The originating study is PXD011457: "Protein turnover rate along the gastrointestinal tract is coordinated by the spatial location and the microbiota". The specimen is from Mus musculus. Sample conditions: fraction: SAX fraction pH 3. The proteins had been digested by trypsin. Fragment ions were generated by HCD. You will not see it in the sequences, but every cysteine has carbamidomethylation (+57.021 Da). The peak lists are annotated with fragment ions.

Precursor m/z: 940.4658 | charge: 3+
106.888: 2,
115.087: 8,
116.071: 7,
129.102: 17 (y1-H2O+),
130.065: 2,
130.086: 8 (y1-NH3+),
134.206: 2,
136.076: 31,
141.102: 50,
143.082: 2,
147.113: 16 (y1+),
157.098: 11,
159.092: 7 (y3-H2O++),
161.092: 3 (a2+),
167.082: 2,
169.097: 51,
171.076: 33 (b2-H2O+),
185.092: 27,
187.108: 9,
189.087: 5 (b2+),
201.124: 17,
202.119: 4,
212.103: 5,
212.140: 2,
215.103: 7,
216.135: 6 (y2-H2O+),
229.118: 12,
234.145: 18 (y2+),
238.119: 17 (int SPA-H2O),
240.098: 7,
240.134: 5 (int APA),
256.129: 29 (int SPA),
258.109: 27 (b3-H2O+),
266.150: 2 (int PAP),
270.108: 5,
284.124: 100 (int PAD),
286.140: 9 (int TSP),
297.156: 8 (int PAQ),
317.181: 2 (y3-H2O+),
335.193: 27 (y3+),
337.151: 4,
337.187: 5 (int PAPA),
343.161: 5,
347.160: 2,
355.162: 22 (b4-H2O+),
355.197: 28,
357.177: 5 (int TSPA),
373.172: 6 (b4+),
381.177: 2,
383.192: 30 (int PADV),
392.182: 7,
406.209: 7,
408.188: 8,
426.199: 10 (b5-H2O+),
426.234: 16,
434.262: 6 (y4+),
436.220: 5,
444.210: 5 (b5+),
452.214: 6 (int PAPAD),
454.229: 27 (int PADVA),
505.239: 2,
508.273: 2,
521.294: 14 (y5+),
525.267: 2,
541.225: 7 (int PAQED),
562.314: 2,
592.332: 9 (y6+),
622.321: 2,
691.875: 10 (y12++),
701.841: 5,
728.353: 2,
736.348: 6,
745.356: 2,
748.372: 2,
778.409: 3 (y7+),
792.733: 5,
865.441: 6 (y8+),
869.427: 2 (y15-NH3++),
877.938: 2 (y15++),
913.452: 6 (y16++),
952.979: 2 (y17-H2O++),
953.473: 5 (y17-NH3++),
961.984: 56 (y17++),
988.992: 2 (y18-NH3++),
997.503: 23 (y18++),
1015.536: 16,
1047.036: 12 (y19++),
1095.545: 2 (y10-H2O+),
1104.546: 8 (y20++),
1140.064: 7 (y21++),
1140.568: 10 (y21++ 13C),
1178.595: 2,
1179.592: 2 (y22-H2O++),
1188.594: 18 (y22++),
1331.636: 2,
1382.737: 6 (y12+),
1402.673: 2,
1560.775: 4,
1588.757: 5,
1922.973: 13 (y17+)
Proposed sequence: STSPAPADVAPAQEDLRTFSWASVTSK
Certainty: almost certain, 99%
Mods: none
Error: -0.6 ppm
Intensity explained: 62%
Backbone bonds with an ion: 19 of 26
Taxon: Mus musculus
Precursor neutral mass: 2818.376 Da
Order not fixed by the main ion series: S1-T2, S3-P4, Q13-D15, L16-F19